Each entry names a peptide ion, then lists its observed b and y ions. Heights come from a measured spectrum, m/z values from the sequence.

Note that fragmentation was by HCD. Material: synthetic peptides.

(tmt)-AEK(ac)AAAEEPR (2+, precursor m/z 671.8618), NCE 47
* 175.119; 300 y(1)
* 272.172; 999 y(2)
* 301.207; 140 b(1)
* 371.718; 30 b(5)^2
* 401.214; 60 y(3)
* 430.250; 160 b(2)
* 530.257; 10 y(4)
* 600.355; 240 b(3)
* 671.393; 310 b(4)
* 742.430; 230 b(5)
* 813.467; 130 b(6)
* 913.474; 70 y(8)
* 942.509; 110 b(7)
* 1042.516; 30 y(9)
* 1071.552; 40 b(8)

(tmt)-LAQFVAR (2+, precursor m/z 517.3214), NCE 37
* 175.119; 899 y(1)
* 246.156; 90 y(2)
* 343.254; 260 b(1)
* 345.224; 70 y(3)
* 414.291; 250 b(2)
* 492.293; 80 y(4)
* 542.350; 899 b(3)
* 620.352; 110 y(5)
* 689.418; 999 b(4)
* 691.389; 490 y(6)
* 788.487; 430 b(5)
* 859.524; 220 b(6)

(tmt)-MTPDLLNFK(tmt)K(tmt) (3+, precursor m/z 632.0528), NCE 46
* 361.211; 919 b(1)
* 367.270; 30 y(2)^2
* 376.276; 549 y(1)
* 440.805; 50 y(3)^2
* 462.258; 609 b(2)
* 497.826; 70 y(4)^2
* 554.368; 50 y(5)^2
* 559.311; 10 b(3)
* 610.910; 110 y(6)^2
* 668.424; 30 y(7)^2
* 674.338; 999 b(4)
* 716.950; 100 y(8)^2
* 733.534; 120 y(2)
* 767.474; 10 y(9)^2
* 787.422; 240 b(5)
* 880.602; 100 y(3)
* 900.506; 90 b(6)
* 994.645; 110 y(4)
* 1014.549; 90 b(7)
* 1107.729; 50 y(5)
* 1335.840; 20 y(7)

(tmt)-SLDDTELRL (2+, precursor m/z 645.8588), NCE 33
* 288.203; 222 y(2)
* 317.202; 111 b(1)
* 401.287; 888 y(3)
* 545.313; 444 b(3)
* 580.311; 333 b(8)^2
* 631.377; 777 y(5)
* 660.340; 999 b(4)
* 746.404; 333 y(6)
* 761.388; 222 b(5)
* 890.430; 777 b(6)
* 1003.515; 111 b(7)

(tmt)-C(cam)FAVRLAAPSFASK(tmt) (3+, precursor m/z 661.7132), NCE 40
* 376.276; 999 y(1)
* 390.201; 210 b(1)
* 432.242; 280 b(5)^2
* 433.253; 60 y(6)^2
* 463.308; 420 y(2)
* 524.302; 170 b(7)^2
* 534.345; 320 y(3)
* 537.269; 190 b(2)
* 559.821; 130 b(8)^2
* 608.306; 480 b(3)
* 651.863; 140 b(10)^2
* 681.413; 270 y(4)
* 688.417; 60 y(11)^2
* 707.375; 230 b(4)
* 723.935; 60 y(12)^2
* 725.397; 190 b(11)^2
* 760.916; 80 b(12)^2
* 768.445; 240 y(5)
* 797.469; 120 y(13)^2
* 804.432; 70 b(13)^2
* 863.476; 60 b(5)
* 865.498; 599 y(6)
* 936.535; 110 y(7)
* 1007.572; 70 y(8)
* 1118.634; 110 b(8)
* 1120.656; 100 y(9)

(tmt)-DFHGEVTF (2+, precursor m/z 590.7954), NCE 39
* 166.086; 110 y(1)
* 267.134; 120 y(2)
* 343.677; 899 b(4)^2
* 345.197; 260 b(1)
* 408.198; 999 b(5)^2
* 457.732; 60 b(6)^2
* 492.266; 380 b(2)
* 629.324; 110 b(3)
* 686.346; 80 b(4)
* 815.389; 100 b(5)

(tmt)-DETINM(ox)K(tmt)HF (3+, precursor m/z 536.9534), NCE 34
* 166.086; 68 y(1)
* 303.145; 985 y(2)
* 330.705; 150 y(3)^2
* 345.197; 192 b(1)
* 404.223; 82 y(4)^2
* 461.244; 233 y(5)^2
* 474.240; 342 b(2)
* 517.786; 14 y(6)^2
* 568.310; 27 y(7)^2
* 575.287; 999 b(3)
* 632.831; 14 y(8)^2
* 653.857; 465 b(7)^2
* 660.403; 260 y(3)
* 688.371; 397 b(4)
* 722.387; 27 b(8)^2
* 802.414; 246 b(5)
* 807.438; 14 y(4)
* 921.481; 41 y(5)
* 949.450; 14 b(6)

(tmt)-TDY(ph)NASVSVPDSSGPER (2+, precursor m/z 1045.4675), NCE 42
* 175.119; 360 y(1)
* 331.218; 140 b(1)
* 401.214; 60 y(3)
* 446.245; 490 b(2)
* 458.236; 130 y(4)
* 545.268; 70 y(5)
* 632.300; 999 y(6)
* 689.274; 70 b(3)
* 803.317; 170 b(4)
* 844.380; 270 y(8)
* 874.355; 110 b(5)
* 961.387; 60 b(6)
* 1030.480; 150 y(10)
* 1216.580; 70 y(12)
* 1287.618; 80 y(13)

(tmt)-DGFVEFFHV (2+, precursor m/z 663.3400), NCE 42
* 255.145; 659 y(2)
* 345.197; 150 b(1)
* 402.214; 190 y(3)
* 549.287; 649 b(3)
* 648.355; 450 b(4)
* 777.393; 999 y(6)
* 924.461; 250 y(7)
* 1071.535; 30 b(7)

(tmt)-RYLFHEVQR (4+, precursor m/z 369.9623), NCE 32
* 175.119; 789 y(1)
* 193.639; 200 b(1)^2
* 275.171; 250 b(2)^2
* 303.178; 729 y(2)
* 316.187; 100 b(5)^3
* 331.713; 589 b(3)^2
* 334.677; 130 y(5)^2
* 359.201; 120 b(6)^3
* 386.271; 100 b(1)
* 402.246; 939 y(3)
* 405.247; 999 b(4)^2
* 408.212; 50 y(6)^2
* 473.777; 849 b(5)^2
* 531.289; 909 y(4)
* 538.298; 270 b(6)^2
* 549.335; 100 b(2)
* 662.419; 380 b(3)
* 668.347; 80 y(5)
* 809.487; 619 b(4)

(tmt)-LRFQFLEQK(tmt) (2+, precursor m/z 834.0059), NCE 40
* 343.254; 527 b(1)
* 376.276; 999 y(1)
* 499.355; 444 b(2)
* 504.334; 833 y(2)
* 582.342; 139 b(7)^2
* 633.377; 472 y(3)
* 646.424; 194 b(3)
* 662.882; 83 y(8)^2
* 746.461; 389 y(4)
* 774.482; 194 b(4)
* 893.529; 583 y(5)
* 921.551; 166 b(5)
* 1021.588; 166 y(6)
* 1034.635; 166 b(6)
* 1163.677; 888 b(7)
* 1168.656; 305 y(7)
* 1291.736; 250 b(8)
* 1324.757; 55 y(8)